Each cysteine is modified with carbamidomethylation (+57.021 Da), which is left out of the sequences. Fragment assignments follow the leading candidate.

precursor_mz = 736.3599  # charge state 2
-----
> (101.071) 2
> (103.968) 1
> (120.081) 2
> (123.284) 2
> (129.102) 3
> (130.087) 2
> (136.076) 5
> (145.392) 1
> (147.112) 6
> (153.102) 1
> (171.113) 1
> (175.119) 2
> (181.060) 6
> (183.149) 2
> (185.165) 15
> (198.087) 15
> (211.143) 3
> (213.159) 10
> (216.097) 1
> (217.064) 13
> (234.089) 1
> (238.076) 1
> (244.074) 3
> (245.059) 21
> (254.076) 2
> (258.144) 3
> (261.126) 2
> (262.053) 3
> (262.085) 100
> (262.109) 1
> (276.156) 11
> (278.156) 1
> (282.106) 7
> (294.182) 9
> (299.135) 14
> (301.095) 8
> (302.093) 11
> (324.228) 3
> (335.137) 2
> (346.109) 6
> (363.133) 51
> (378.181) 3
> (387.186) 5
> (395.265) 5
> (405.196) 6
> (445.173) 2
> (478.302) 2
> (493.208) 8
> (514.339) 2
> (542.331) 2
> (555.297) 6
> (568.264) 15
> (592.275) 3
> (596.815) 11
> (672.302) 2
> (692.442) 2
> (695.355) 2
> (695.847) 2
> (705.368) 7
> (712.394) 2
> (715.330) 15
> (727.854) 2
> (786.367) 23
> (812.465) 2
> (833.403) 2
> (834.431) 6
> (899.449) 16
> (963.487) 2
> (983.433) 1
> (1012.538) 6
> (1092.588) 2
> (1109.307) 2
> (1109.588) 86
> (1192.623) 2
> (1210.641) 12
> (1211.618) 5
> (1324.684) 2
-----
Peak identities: 147.112 (y1 +K), 276.156 (y2 +E), 405.196 (y3 +E), 568.264 (y4 +Y), 715.330 (y5 +F), 786.367 (y6 +A), 899.449 (y7 +L), 1012.538 (y8 +L), 1109.588 (y9 +P), 555.297 (y9++), 1210.641 (y10 +T), 1324.684 (y11 +N), 262.085 (b2 +M(ox)N), 363.133 (b3 +T), 129.102 (y1-H2O), 130.087 (y1-NH3), 258.144 (y2-H2O), 387.186 (y3-H2O), 1192.623 (y10-H2O), 596.815 (y10-H2O++), 198.087 (b2-CH4SO), 244.074 (b2-H2O), 245.059 (b2-NH3), 299.135 (b3-CH4SO), 346.109 (b3-NH3), 234.089 (a2), 335.137 (a3), 727.854 (prec-NH3++), 183.149 (int PL-CO), 211.143 (int PL), 216.097 (int NT), 324.228 (int PLL), 395.265 (int PLLA), 542.331 (int PLLAF), 120.081 (immonium F), 136.076 (immonium Y)
Shortlist: {"M(ox)NTPLLAFYEEK": "99%"}
Monoisotopic mass: 1470.7065 Da | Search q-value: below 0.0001 | Protein match: Adenylate kinase (adk, A0A3Q8CTP6) | Protein's organism: Liquorilactobacillus hordei | Observed mass: 1470.705 Da

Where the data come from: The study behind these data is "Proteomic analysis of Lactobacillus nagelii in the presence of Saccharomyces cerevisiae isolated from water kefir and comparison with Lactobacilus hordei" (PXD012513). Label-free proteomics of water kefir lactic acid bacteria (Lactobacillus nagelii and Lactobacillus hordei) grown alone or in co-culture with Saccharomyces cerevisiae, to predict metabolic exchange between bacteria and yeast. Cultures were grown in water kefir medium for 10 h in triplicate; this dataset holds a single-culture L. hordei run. The sample: organism: Liquorilactobacillus hordei; strain: TMW 1.1822; material: whole culture cells; treatment: none (single culture); time: 10 hour; medium: water kefir medium. Peptides were produced with trypsin as the protease. Which instrument and fragmentation? Q Exactive HF and HCD.